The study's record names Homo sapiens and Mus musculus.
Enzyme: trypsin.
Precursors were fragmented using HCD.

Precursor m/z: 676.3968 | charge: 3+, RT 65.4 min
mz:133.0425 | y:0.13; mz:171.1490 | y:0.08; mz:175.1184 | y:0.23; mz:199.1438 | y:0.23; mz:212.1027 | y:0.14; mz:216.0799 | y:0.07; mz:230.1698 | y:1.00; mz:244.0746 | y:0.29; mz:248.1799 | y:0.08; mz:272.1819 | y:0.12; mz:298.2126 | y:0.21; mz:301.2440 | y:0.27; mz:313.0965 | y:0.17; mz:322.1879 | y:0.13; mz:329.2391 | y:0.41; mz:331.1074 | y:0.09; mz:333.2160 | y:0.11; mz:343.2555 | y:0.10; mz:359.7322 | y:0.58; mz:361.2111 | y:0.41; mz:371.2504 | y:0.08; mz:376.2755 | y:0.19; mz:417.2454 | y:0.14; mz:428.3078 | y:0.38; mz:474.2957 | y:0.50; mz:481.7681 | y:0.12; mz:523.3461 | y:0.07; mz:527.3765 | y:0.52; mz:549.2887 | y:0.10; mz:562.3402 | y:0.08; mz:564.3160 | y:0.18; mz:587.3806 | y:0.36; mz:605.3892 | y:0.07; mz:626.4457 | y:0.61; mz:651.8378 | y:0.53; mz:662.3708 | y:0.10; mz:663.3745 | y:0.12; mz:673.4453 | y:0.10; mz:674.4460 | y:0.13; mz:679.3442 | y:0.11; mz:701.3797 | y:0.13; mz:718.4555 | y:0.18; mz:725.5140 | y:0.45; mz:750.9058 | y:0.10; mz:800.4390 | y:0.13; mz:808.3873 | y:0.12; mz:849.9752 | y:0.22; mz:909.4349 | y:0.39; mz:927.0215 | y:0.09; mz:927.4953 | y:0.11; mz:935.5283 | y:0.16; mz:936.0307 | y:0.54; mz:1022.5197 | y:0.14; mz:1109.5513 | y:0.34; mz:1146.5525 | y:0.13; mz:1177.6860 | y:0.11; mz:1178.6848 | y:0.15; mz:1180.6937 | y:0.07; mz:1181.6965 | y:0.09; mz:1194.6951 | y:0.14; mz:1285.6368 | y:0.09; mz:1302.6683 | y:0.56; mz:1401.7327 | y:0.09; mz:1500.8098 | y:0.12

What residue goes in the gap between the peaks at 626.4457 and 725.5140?
The step is 99.0683; valine (V) has residue mass 99.0684 and matches it.

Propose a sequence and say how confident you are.
#1 (+229.16)-VVVVVPNEEDWK(+229.16)R - 0.99

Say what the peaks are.
175.1184 y1, 718.4555 y3, 359.7322 y3(2+), 417.2454 y4(2+), 481.7681 y5(2+), 1302.6683 y8, 651.8378 y8(2+), 1401.7327 y9, 1500.8098 y10, 750.9058 y10(2+), 800.4390 y11(2+), 849.9752 y12(2+), 329.2391 b1, 428.3078 b2, 527.3765 b3, 626.4457 b4, 725.5140 b5, 1194.6951 b9, 1285.6368 y8-17, 301.2440 a1, 171.1490 internal VV-28, 199.1438 internal VV, 212.1027 internal PN, 298.2126 internal VVV, 230.1698 tag ion